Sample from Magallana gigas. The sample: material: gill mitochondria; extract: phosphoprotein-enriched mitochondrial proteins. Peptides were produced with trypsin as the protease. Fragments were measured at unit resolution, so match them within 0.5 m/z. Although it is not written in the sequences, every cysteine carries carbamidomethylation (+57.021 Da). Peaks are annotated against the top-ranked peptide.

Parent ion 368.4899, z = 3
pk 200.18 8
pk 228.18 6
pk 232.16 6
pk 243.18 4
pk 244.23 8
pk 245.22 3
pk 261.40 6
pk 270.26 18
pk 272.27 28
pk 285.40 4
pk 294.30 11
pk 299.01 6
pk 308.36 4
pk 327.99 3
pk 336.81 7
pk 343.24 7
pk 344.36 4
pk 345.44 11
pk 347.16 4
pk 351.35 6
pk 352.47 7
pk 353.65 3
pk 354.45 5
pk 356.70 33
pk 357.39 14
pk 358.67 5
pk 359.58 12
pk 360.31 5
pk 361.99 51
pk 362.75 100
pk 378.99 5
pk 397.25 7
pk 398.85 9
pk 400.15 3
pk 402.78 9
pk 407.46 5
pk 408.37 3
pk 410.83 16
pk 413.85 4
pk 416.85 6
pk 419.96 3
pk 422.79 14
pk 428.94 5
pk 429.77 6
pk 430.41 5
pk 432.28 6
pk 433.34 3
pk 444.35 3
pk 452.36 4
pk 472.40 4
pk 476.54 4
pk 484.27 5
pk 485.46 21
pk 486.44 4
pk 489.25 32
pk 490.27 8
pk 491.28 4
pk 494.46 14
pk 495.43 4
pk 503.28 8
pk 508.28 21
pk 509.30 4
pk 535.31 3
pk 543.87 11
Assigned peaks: y(2) +PR = 272.27, y(3) +C = 432.28, y(4) +G = 489.25, y(7)(2+) +HSM = 422.79, b(3) +CVH = 397.25, b(4) +S = 484.27, precursor-H2O(3+) = 362.75, y(4)+i = 490.27
Rank 1: CVHSMGCPR
Probability: 0.99
Modifications: only the fixed ones
Chemical formula: C42H70N16O13S3
Calculated mass: 1102.4470 Da
Mass error: +0.8 ppm
Cleavages seen: 6 of 8
Precursor neutral mass: 1102.448 Da